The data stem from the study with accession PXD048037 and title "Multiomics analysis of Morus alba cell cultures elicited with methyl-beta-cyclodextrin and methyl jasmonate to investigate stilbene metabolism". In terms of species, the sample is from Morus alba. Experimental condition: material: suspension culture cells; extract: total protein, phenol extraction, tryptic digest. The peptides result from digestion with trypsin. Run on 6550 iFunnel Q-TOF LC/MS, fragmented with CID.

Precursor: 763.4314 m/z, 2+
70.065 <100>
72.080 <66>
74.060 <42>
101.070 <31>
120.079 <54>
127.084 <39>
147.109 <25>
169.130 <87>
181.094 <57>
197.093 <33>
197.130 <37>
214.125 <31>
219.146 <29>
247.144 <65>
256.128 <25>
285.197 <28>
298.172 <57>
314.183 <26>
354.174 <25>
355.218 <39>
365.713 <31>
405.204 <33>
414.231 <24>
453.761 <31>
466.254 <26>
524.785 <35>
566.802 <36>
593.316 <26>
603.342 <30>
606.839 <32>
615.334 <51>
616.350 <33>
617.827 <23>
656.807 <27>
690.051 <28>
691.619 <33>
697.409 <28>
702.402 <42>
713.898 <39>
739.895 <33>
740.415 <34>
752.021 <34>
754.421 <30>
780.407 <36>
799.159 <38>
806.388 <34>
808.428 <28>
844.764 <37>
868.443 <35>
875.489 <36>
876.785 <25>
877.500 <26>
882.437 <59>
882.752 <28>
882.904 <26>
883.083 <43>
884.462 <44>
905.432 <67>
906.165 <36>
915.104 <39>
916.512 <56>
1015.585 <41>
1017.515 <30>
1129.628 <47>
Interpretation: VPTVNVS(+27.99)VVDLTVR (85%)
Elemental formula: C67H116N18O22
Theoretical neutral mass: 1524.8512 Da
Error: -1.9 ppm
Intensity explained: 24%
Bond coverage: 8 of 13
From protein: glyceraldehyde-3-phosphate dehydrogenase (phosphorylating) (g3pdh, A0A1S6PVK8)
Protein positions: 65-78
Measured neutral mass: 1524.848 Da
Residues whose order the peaks leave open: S7-V8, D10-R14
Interpreted peaks: {"70.065": "immonium P", "72.080": "immonium V", "74.060": "immonium T", "197.130": "b2", "298.172": "b3", "603.342": "y5", "702.402": "y6", "713.898": "y13(2+)", "754.421": "precursor-18(2+)", "916.512": "y8", "1015.585": "y9", "1129.628": "y10"}